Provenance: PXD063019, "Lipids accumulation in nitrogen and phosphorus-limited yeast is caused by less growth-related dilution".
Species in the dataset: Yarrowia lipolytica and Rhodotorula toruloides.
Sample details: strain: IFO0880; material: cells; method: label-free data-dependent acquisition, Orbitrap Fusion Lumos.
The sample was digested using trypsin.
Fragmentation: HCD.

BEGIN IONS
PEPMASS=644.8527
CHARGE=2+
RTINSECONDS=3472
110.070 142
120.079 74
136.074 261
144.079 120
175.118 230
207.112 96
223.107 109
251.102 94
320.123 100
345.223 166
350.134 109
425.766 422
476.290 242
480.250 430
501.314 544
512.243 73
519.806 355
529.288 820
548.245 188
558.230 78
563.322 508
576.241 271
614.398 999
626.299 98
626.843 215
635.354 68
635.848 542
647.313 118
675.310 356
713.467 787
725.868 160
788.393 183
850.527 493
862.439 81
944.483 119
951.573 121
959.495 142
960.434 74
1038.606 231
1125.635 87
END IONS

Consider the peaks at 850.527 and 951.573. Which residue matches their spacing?
Here the gap is 101.046, a match for threonine (T) with its residue mass of 101.048.

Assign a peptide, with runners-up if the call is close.
YSSTHVIGVGIR 99%

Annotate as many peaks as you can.
614.40 → y(6)
713.47 → y(7)
501.31 → y(5)
635.85 → prec-H2O^2
563.32 → y(11)^2
850.53 → y(8)
425.77 → y(8)^2
675.31 → b(6)
519.81 → y(10)^2
576.24 → b(5)
136.07 → imm. Y
476.29 → y(9)^2
1038.61 → y(10)
175.12 → y(1)
548.25 → a(5)
788.39 → b(7)
345.22 → y(3)
110.07 → imm. H
951.57 → y(9)
944.48 → b(9)
647.31 → a(6)
223.11 → a(2)
320.12 → b(3)-H2O
251.10 → b(2)
1125.64 → y(11)
558.23 → b(5)-H2O

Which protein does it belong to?
Amine oxidase domain-containing protein (AAT19DRAFT_10370, A0A2T0A0I1, Rhodotorula toruloides), residues 293 to 304 (other genes whose proteins hold it: 3).

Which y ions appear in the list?
y1, y3, y5, y6, y7, y8, y9, y10 and y11.

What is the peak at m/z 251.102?
Peak at m/z 251.102, assigned b(2): the first 2 residues (YS), charge 1+.